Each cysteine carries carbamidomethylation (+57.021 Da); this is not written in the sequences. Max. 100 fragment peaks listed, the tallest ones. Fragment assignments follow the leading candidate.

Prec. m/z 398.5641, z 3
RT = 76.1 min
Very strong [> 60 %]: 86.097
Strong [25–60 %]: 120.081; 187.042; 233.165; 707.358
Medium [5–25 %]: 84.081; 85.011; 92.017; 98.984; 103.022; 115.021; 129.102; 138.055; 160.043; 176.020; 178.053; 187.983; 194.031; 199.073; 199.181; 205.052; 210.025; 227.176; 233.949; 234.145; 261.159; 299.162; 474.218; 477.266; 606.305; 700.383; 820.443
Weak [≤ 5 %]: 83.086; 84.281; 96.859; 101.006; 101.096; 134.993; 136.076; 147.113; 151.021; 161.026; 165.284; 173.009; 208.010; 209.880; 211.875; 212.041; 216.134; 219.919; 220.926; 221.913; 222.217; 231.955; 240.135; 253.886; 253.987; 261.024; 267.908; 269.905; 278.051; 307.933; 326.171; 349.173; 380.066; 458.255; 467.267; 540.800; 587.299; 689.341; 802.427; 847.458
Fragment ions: y1 = 147.113, y2 = 234.145, y3 = 349.173, y4 = 477.266, y5 = 606.305, y6 = 707.358, y7 = 820.443, y8^2 = 467.267, y9^2 = 540.800, b2 = 261.159, y1-18 = 129.102, y2-18 = 216.134, y6-18 = 689.341, y7-18 = 802.427, y8-18^2 = 458.255, a2 = 233.165, LL-28 internal = 199.181, LL internal = 227.176, TEKD internal = 474.218, Imm-K-17 = 84.081, Imm-L/I = 86.097, Imm-F = 120.081
Proposed sequence: LFLLTEKDSK (0.99)
Mods: none | Calculated mass: 1192.6703 Da | Share of listed intensity explained: 55% | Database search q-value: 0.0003 | Measured neutral mass: 1192.670 Da | Order not shown by the fragments: none

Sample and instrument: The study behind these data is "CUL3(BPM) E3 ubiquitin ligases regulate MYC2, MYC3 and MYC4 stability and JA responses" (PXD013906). Source organism: Arabidopsis thaliana. Seedlings ground in liquid nitrogen, lysed in Tris/NaCl/Triton buffer; GFP-BPM6 complexes immunoprecipitated with anti-GFP µMACS microbeads (anti-HA beads as negative control), eluted in SDS buffer; LC-MS/MS on Q Exactive. The sample: material: seedlings; genotype: 35S:GFP-BPM6 overexpression; extract: co-immunoprecipitation. Cleaved with trypsin. MS/MS acquired on Q Exactive.